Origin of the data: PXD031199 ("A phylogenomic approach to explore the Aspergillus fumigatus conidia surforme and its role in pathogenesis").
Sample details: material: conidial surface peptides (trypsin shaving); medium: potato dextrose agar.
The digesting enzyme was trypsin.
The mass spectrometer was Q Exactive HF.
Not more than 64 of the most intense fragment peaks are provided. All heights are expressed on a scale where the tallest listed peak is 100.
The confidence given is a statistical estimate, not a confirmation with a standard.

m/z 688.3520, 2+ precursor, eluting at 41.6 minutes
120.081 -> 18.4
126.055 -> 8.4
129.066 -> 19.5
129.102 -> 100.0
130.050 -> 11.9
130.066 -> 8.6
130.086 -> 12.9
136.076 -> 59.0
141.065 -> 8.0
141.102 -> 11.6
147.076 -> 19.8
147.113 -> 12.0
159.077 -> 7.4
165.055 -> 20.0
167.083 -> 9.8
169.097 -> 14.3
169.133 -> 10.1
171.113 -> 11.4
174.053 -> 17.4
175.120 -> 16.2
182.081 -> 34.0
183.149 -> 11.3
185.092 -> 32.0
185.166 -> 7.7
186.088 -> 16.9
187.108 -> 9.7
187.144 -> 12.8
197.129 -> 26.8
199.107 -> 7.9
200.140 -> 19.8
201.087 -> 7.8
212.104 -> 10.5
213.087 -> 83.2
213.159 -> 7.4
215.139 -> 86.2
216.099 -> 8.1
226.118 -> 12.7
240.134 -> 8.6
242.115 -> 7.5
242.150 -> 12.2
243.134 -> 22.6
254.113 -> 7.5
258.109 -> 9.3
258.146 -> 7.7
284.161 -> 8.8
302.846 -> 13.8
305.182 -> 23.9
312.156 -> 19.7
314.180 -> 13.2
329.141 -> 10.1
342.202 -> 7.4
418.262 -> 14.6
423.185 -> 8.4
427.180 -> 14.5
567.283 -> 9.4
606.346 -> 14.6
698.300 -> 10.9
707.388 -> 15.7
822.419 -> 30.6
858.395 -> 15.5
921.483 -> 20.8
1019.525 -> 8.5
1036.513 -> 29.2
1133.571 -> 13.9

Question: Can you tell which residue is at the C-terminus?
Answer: K (lysine).

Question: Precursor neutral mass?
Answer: 1374.689 Da, the result of (m/z minus 1.00728) times 2.

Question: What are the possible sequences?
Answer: EIPDVDTSTIGTK (99%)

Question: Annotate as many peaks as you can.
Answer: y1-H2O at 129.102, y1-NH3 at 130.086, y1 at 147.113, a2 at 215.139, b2 at 243.134, y3 at 305.182, PDV internal at 312.156, y4 at 418.262, PDVD internal at 427.180, y11(2+) at 567.283, y6 at 606.346, y7 at 707.388, y8 at 822.419, y9 at 921.483, y10 at 1036.513, y11 at 1133.571

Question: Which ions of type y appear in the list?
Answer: y1, y3, y4, y6, y7, y8, y9, y10 and y11.

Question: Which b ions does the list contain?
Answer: b2.

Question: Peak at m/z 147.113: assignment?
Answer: m/z: 147.113 | Ion: y1 | Description: the last residue (K), charge 1+